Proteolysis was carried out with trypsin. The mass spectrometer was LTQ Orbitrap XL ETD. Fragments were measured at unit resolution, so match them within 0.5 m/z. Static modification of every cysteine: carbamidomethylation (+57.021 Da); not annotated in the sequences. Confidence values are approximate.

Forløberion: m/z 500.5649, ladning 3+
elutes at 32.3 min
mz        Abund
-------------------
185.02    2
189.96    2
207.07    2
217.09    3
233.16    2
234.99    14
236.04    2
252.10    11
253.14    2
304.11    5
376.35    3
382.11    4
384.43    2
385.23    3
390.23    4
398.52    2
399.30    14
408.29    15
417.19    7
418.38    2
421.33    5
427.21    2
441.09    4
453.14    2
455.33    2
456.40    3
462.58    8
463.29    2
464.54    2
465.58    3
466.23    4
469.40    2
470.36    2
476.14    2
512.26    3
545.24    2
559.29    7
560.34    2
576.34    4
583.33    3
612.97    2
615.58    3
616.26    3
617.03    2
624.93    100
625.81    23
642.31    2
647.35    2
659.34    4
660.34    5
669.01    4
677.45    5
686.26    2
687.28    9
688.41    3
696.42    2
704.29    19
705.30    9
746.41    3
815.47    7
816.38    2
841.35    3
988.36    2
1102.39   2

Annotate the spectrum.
{"234.99": "b2-NH3+", "252.10": "b2+", "421.33": "y7++", "427.21": "b7++", "462.58": "b8++ or y11+++", "512.26": "b4+", "559.29": "y4-NH3+", "560.34": "y4-NH3+ M+1", "624.93": "y10++", "642.31": "b5-NH3+", "647.35": "y5+", "659.34": "b5+", "677.45": "b11++", "687.28": "y6-NH3+", "688.41": "y6-NH3+ M+1", "704.29": "y6+", "705.30": "y6+ M+1", "841.35": "y7+"}

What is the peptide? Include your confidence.
NHPYFHGANWEK, probability 0.99

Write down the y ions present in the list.
y5, y6, y7 and y10.

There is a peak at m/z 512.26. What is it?
m/z 512.26 is labelled b4+, which refers to the first 4 residues (NHPY), charge 1+.

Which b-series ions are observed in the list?
b2, b4, b5, b7 and b11.

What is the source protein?
cAMP-dependent protein kinase catalytic subunit 2 (ECC02_001295, A0A7J6YFK8), residues 272 to 283; number of other genes with the same peptide: 4.